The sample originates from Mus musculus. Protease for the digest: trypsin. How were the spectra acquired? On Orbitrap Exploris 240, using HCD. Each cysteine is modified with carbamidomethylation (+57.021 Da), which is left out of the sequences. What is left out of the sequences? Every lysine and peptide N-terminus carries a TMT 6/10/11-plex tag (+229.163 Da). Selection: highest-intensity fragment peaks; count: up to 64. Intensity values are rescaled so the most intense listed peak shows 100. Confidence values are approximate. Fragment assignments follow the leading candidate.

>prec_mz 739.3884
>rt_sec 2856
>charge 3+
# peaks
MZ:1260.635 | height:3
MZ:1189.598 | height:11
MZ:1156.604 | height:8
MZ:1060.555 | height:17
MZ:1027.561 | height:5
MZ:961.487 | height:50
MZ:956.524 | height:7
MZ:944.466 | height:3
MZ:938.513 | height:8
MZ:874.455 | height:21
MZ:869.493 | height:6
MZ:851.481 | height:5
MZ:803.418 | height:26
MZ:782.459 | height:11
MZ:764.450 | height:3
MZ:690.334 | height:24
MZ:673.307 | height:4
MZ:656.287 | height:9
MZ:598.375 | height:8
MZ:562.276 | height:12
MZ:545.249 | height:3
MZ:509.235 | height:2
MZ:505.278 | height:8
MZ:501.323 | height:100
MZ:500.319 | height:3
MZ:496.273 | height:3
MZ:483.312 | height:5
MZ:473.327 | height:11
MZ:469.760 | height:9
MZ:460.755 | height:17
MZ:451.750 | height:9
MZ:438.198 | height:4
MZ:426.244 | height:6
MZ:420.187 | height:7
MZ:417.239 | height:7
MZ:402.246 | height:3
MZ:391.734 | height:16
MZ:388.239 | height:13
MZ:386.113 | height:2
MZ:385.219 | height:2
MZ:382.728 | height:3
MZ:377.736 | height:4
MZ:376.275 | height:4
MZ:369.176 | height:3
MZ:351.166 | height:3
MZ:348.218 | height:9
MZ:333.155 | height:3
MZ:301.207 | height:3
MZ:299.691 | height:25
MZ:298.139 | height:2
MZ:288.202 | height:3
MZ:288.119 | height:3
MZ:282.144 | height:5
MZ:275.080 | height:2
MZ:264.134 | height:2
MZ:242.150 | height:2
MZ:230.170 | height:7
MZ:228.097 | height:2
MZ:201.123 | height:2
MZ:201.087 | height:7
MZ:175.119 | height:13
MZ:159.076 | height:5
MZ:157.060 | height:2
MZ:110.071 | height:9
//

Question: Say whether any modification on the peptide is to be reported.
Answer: No modification to report.

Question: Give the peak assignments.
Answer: 175.119 -> y1; 288.202 -> y2; 402.246 -> y3; 562.276 -> y4; 690.334 -> y5; 803.418 -> y6; 874.455 -> y7; 961.487 -> y8; 1060.555 -> y9; 1189.598 -> y10; 1260.635 -> y11; 301.207 -> b1; 388.239 -> b2; 501.323 -> b3; 598.375 -> b4; 782.459 -> b6; 869.493 -> b7; 956.524 -> b8; 1027.561 -> b9; 1156.604 -> b10; 385.219 -> y3-NH3; 545.249 -> y4-NH3; 673.307 -> y5-NH3; 944.466 -> y8-NH3; 483.312 -> b3-H2O; 764.450 -> b6-H2O; 851.481 -> b7-H2O; 938.513 -> b8-H2O; 473.327 -> a3; 159.076 -> internal SA; 201.087 -> internal AE; 201.123 -> internal SL; 242.150 -> internal IQ; 264.134 -> internal PPS-H2O; 275.080 -> internal CN; 282.144 -> internal PPS; 288.119 -> internal SAE; 369.176 -> internal PPSS; 230.170 -> cleaved tag

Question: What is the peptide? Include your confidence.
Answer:
* ASLPPSSSAEVSAIQCNIR (prob. 0.99)

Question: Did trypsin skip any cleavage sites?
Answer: Missed sites: 0.

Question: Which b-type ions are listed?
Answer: b1, b2, b3, b4, b6, b7, b8, b9 and b10.

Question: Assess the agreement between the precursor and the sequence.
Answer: Calculated m/z 739.3896 implies an error of -1.6 ppm.